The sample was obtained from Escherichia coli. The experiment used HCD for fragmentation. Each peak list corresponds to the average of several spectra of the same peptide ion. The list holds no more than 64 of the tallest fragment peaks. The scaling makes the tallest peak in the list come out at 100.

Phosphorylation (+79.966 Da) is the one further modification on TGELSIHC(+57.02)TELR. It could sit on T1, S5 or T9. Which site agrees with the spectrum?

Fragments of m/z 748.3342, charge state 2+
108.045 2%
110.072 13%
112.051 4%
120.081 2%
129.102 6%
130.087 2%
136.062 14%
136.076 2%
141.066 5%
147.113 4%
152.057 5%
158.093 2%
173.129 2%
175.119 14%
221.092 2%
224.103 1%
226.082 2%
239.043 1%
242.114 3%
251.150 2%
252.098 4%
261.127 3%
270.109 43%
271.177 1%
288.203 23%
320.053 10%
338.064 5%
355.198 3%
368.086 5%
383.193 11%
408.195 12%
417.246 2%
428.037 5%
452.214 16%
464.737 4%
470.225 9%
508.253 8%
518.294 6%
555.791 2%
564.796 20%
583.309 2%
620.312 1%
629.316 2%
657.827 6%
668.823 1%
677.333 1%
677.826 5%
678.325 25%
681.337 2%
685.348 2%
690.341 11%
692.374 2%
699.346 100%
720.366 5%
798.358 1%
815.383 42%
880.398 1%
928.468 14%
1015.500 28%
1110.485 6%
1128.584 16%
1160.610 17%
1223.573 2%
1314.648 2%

On the basis of y9^2 at 564.796, y8 at 1015.500 and y9 at 1128.584, the site that fits is T1, not S5. Placement on T1 fits y5 at 678.325, y6 at 815.383 and y8 at 1015.500; placement on T9 does not. The answer is T1, corresponding to T(+79.97)GELSIHC(+57.02)TELR.

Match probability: 99%
Peak annotations: 699.346 precursor-98^2, 270.109 b3-98, 815.383 y6, 1015.500 y8, 678.325 y5, 288.203 y2, 564.796 y9^2, 1128.584 y9, 928.468 y7, 175.119 y1, 110.072 imm. H, 408.195 y6^2, 383.193 b4-98, 470.225 b5-98, 508.253 y8^2, 518.294 y4, 1110.485 b10-98, 657.827 y11^2, 368.086 b3, 720.366 b7-98, 141.066 b2-98, 464.737 y7^2, 583.309 b6-98, 251.150 IH internal, 417.246 y3, 1314.648 y11, 629.316 y10^2, 158.093 y1-17, 555.791 y9-18^2, 1223.573 b11-98, 880.398 b8-98, 239.043 b2, 620.312 y10-18^2, 798.358 y6-17, 271.177 y2-17